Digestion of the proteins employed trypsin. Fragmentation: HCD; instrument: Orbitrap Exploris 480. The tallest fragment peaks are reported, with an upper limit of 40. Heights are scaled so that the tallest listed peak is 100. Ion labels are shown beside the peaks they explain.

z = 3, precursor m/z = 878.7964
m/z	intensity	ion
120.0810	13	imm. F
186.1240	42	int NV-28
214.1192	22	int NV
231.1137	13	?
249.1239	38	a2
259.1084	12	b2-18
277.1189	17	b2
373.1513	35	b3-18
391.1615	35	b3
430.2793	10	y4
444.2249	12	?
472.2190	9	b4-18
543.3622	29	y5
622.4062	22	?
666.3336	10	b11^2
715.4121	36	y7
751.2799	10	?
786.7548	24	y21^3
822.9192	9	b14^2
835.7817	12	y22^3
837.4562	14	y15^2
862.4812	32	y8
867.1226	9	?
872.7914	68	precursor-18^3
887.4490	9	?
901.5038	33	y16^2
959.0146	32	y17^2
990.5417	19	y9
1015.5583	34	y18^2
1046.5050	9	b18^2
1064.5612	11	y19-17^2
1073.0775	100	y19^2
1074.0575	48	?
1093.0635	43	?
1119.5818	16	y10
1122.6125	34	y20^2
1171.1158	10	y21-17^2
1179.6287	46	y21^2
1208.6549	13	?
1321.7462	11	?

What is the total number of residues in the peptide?
23 residues long.

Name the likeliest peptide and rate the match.
EFNVDLDKVRDALEQFGDIVVGR
Confidence: very high, 99%
Other contenders: none in contention